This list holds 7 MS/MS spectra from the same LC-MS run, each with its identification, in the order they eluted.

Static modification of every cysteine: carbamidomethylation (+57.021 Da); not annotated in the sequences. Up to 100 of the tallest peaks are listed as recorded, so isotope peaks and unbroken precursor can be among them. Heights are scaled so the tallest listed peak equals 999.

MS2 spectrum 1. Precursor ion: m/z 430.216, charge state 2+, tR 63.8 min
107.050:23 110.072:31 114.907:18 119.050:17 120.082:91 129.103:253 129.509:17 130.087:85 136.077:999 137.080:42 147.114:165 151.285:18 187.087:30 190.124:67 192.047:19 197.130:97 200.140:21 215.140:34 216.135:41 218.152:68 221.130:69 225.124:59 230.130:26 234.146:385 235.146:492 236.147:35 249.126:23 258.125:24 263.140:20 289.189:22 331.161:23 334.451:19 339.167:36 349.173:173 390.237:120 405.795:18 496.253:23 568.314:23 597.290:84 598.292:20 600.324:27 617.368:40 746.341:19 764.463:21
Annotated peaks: 147.114 is y1 +K; 234.146 is y2 +S; 349.173 is y3 +N[Deamidated]; 597.290 is y5 +TF; 263.140 is b2 +YV; 129.103 is y1-H2O; 130.087 is y1-NH3; 216.135 is y2-H2O; 331.161 is y3-H2O; 235.146 is a2; 221.130 is int TF-CO; 249.126 is int TF; 120.082 is immonium F; 136.077 is immonium Y; 137.080 is immonium Y iso1; 236.147 is a2 iso1; 598.292 is y5 iso1
Possible peptides: {"YVTFN[Deamidated]SK": 0.95}
Calculated monoisotopic mass: 858.4123 Da; Intensity explained: 76%; Species: Homo sapiens

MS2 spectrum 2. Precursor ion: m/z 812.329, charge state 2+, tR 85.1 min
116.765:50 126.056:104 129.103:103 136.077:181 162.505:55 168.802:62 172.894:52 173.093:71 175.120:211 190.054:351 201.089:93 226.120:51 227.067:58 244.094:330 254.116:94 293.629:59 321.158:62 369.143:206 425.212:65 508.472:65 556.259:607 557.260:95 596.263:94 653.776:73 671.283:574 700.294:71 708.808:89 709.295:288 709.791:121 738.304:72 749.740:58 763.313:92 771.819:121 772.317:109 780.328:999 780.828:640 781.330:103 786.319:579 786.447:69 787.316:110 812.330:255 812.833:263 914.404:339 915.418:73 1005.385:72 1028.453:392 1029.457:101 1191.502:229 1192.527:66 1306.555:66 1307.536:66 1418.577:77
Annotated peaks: 175.120 is y1 +R; 425.212 is y3 +SY; 556.259 is y4 +M; 671.283 is y5 +D; 786.319 is y6 +D; 914.404 is y7 +K; 1028.453 is y8 +N; 1191.502 is y9 +Y; 596.263 is y9²⁺; 1306.555 is y10 +D; 653.776 is y10²⁺; 190.054 is b1 +[Acetyl]-M[Oxidation]; 321.158 is y2-NH3; 708.808 is y11-H2O²⁺; 709.295 is y11-NH3²⁺; 254.116 is b2-CH4SO; 369.143 is b3-CH4SO; 780.328 is precursor-CH4SO²⁺; 812.330 is precursor²⁺; 244.094 is int QD; 136.077 is immonium Y; 557.260 is y4 iso1; 709.791 is y11-NH3²⁺ iso1; 780.828 is precursor-CH4SO²⁺ iso1; 781.330 is precursor-CH4SO²⁺ iso2; 787.316 is y6 iso1; 812.833 is precursor²⁺ iso1; 1029.457 is y8 iso1
Possible peptides: {"[Acetyl]-M[Oxidation]QDYNKDDMSYR": 0.99}
Calculated monoisotopic mass: 1622.6341 Da; Intensity explained: 81%; Species: Homo sapiens

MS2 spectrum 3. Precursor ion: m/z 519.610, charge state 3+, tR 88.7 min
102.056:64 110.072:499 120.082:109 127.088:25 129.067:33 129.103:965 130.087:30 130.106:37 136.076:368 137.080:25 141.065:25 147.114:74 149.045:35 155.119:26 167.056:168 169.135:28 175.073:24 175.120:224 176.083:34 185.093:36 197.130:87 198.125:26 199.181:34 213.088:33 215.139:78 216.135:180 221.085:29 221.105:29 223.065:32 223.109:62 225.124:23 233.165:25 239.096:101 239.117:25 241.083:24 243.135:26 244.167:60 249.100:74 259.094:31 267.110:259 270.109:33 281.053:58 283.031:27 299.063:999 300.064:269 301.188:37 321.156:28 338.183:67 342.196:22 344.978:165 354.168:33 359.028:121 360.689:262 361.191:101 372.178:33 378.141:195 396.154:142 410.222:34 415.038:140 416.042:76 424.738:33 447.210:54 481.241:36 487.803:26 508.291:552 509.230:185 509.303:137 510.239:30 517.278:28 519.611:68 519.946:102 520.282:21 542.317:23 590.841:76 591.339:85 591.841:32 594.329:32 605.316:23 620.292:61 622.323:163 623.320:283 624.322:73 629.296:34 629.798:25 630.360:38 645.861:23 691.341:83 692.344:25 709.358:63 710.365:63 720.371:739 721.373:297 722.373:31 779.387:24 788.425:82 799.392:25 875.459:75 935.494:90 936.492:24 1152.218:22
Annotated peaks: 175.120 is y1 +R; 338.183 is y2 +Y; 508.291 is y4 +GI; 623.320 is y5 +N[Deamidated]; 720.371 is y6 +P; 360.689 is y6²⁺; 424.738 is y7²⁺ +K; 935.494 is y8 +S; 645.861 is y11²⁺ +ELL; 267.110 is b2 +HE; 396.154 is b3 +E; 509.230 is b4 +L; 622.323 is b5 +L; 709.358 is b6 +S; 321.156 is y2-NH3; 249.100 is b2-H2O; 378.141 is b3-H2O; 691.341 is b6-H2O; 410.222 is b7-H2O²⁺; 239.117 is a2; 481.241 is a4; 594.329 is a5; 519.611 is precursor³⁺; 185.093 is int PN[Deamidated]-CO; 198.125 is int SK-H2O; 213.088 is int PN[Deamidated]; 215.139 is int EL-CO; 216.135 is int SK; 225.124 is int EL-H2O; 241.083 is int EE-H2O; 243.135 is int EL; 259.094 is int EE; 270.109 is int PN[Deamidated]G; 354.168 is int EEL-H2O; 372.178 is int EEL; 102.056 is immonium E; 110.072 is immonium H; 136.076 is immonium Y; 137.080 is immonium Y iso1; 361.191 is y6²⁺ iso1; 519.946 is precursor³⁺ iso1; 520.282 is precursor³⁺ iso2; 624.322 is y5 iso1; 692.344 is b6-H2O iso1; 721.373 is y6 iso1; 722.373 is y6 iso2; 936.492 is y8 iso1
Possible peptides: {"HEELLSKPN[Deamidated]GIYR": 0.99}
Calculated monoisotopic mass: 1555.7995 Da; Intensity explained: 54%; Species: Homo sapiens

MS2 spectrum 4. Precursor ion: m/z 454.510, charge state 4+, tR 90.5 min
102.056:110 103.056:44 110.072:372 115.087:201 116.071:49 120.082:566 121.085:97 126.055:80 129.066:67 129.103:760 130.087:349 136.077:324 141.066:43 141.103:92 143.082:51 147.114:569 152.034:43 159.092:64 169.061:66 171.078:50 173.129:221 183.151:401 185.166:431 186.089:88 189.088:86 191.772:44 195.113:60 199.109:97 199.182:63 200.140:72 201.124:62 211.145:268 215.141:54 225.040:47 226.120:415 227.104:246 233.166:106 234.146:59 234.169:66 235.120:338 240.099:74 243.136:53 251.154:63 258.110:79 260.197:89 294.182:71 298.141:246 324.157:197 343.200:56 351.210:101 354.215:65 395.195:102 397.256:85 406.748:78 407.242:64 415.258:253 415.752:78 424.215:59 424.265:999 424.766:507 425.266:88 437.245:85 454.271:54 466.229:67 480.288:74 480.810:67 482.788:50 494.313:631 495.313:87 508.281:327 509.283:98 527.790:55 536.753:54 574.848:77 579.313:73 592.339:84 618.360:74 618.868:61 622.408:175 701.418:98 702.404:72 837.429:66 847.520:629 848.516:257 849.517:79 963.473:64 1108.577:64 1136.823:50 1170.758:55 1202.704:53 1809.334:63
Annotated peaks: 147.114 is y1 +K; 260.197 is y2 +L; 397.256 is y3 +H; 494.313 is y4 +P; 622.408 is y5 +K; 847.520 is y7 +PQ; 424.265 is y7²⁺; 480.810 is y8²⁺ +L; 574.848 is y10²⁺ +TS; 618.360 is y11²⁺ +S; 211.145 is b2 +LP; 437.245 is b4 +PE; 508.281 is b5 +A; 579.313 is b6 +A; 129.103 is y1-H2O; 130.087 is y1-NH3; 415.752 is y7-NH3²⁺; 183.151 is a2; 480.288 is a5; 115.087 is int AA-CO; 143.082 is int AA; 171.078 is int ST-H2O; 173.129 is int SL-CO; 189.088 is int ST; 195.113 is int PP; 199.109 is int PE-CO; 201.124 is int SL; 226.120 is int PQ; 227.104 is int PE; 235.120 is int PH; 251.154 is int HL; 298.141 is int PEA; 324.157 is int PPE; 354.215 is int PQK; 395.195 is int PPEA; 701.418 is int PQKPHL; 102.056 is immonium E; 110.072 is immonium H; 424.766 is y7²⁺ iso1; 425.266 is y7²⁺ iso2; 495.313 is y4 iso1; 509.283 is b5 iso1
Possible peptides: {"LPPEAASTSLPQKPHLK selected as M+1": 0.90}
Calculated monoisotopic mass: 1813.0098 Da; Intensity explained: 67%; Species: Homo sapiens

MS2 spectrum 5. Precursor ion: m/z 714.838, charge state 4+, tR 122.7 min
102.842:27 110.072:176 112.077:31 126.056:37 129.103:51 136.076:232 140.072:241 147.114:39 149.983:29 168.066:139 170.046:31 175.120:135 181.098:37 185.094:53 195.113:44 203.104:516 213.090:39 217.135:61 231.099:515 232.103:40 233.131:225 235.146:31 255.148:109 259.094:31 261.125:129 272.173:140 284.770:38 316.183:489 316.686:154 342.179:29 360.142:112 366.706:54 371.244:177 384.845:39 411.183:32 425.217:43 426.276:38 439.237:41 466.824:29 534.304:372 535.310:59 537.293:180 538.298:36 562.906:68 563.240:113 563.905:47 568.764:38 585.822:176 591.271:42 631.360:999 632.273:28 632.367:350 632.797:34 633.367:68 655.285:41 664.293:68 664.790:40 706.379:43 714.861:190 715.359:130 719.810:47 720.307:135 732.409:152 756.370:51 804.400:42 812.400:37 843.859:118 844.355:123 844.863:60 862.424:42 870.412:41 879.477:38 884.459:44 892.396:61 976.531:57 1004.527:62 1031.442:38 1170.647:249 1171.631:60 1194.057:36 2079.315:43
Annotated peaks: 175.120 is y1 +R; 272.173 is y2 +P; 371.244 is y3 +V; 534.304 is y4 +Y; 631.360 is y5 +P; 316.183 is y5²⁺; 732.409 is y6 +T; 366.706 is y6²⁺; 879.477 is y7 +F; 976.531 is y8 +P; 537.293 is y9²⁺ +P; 1170.647 is y10 +P; 585.822 is y10²⁺; 231.099 is b2 +TE; 360.142 is b3 +E; 843.859 is b16²⁺; 562.906 is b16³⁺; 255.148 is y2-NH3; 213.090 is b2-H2O; 203.104 is a2; 195.113 is int PP; 233.131 is int PY-CO; 259.094 is int EE; 261.125 is int PY; 439.237 is int PPPF; 110.072 is immonium H; 136.076 is immonium Y; 232.103 is b2 iso1; 316.686 is y5²⁺ iso1; 535.310 is y4 iso1; 563.240 is b16³⁺ iso1; 632.367 is y5 iso1; 633.367 is y5 iso2; 844.355 is b16²⁺ iso1; 844.863 is b16²⁺ iso2
Possible peptides: {"TEEPASDKGSEAEAHM[Oxidation]PPPFTPYVPR": 0.90}
Calculated monoisotopic mass: 2855.3072 Da; Intensity explained: 72%; Species: Homo sapiens

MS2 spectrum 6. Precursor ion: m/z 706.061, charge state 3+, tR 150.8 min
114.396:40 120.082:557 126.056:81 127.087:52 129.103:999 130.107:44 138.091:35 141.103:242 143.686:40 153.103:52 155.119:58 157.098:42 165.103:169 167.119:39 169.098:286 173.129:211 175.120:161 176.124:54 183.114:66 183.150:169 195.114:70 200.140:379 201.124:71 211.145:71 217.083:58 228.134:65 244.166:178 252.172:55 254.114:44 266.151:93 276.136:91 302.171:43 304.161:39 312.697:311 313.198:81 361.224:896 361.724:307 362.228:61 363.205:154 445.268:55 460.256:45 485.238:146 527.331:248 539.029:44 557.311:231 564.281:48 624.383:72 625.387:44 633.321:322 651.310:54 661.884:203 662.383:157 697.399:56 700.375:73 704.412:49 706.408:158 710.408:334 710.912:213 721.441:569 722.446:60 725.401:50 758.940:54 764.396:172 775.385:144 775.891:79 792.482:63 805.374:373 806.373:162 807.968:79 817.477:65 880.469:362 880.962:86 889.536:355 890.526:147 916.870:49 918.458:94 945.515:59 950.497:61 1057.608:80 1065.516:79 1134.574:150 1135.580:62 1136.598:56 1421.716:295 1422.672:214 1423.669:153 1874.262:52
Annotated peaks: 175.120 is y1 +R; 527.331 is y5; 624.383 is y6 +P; 312.697 is y6²⁺; 721.441 is y7 +P; 361.224 is y7²⁺; 792.482 is y8 +A; 889.536 is y9 +P; 445.268 is y9²⁺; 1057.608 is y11 +PA; 661.884 is y14²⁺ +PPA; 710.408 is y15²⁺ +P; 758.940 is y16²⁺ +P; 201.124 is b2 +SL; 704.412 is y7-NH3; 183.114 is b2-H2O; 485.238 is b5-H2O; 173.129 is a2; 700.375 is precursor-NH3³⁺; 266.151 is int PPA; 363.205 is int PPPA; 460.256 is int PPPPA; 557.311 is int PPPPPA; 176.124 is y1 iso1; 313.198 is y6²⁺ iso1; 361.724 is y7²⁺ iso1; 362.228 is y7²⁺ iso2; 625.387 is y6 iso1; 662.383 is y14²⁺ iso1; 710.912 is y15²⁺ iso1; 722.446 is y7 iso1
Possible peptides: {"SLNSTPPPPPAPAPAPPPALAR": 0.99}
Calculated monoisotopic mass: 2115.1477 Da; Intensity explained: 42%; Species: Homo sapiens

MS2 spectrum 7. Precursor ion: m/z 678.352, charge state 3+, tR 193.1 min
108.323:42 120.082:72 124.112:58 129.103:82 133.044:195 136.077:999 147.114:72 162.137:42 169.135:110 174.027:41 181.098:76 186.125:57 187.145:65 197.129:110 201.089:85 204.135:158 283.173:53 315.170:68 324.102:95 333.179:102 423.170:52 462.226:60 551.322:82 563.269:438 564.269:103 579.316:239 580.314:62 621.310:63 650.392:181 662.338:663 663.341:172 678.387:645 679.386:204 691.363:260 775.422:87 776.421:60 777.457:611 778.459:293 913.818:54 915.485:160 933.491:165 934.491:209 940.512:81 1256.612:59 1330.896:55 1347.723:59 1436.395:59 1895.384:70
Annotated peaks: 147.114 is y1 +K; 204.135 is y2 +G; 333.179 is y3 +E; 462.226 is y4 +E; 563.269 is y5 +T; 662.338 is y6 +V; 775.422 is y7 +I; 933.491 is y9 +GT; 197.129 is b2 +VP; 579.316 is b6; 777.457 is b8 +VV; 940.512 is b9 +Y; 129.103 is y1-H2O; 186.125 is y2-H2O; 315.170 is y3-H2O; 915.485 is y9-H2O; 169.135 is a2; 551.322 is a6; 324.102 is int YC; 423.170 is int VYC; 133.044 is immonium C(cam); 136.077 is immonium Y; 564.269 is y5 iso1; 580.314 is b6 iso1; 663.341 is y6 iso1; 776.421 is y7 iso1; 778.459 is b8 iso1
Possible peptides: {"VPPN[Deamidated]GLVVYCGTIVTEEGK": 0.99}
Calculated monoisotopic mass: 2032.0187 Da; Intensity explained: 69%; Species: Homo sapiens

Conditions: The material is from Homo sapiens. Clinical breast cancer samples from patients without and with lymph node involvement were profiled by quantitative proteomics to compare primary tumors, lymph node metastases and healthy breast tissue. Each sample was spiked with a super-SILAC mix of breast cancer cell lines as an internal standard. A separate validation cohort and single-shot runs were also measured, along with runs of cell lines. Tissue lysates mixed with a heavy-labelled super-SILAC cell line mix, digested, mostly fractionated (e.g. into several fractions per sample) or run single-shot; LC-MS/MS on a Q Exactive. Recorded for this sample: material: cell line. Protease for the digest: trypsin. Ions fragmented via HCD.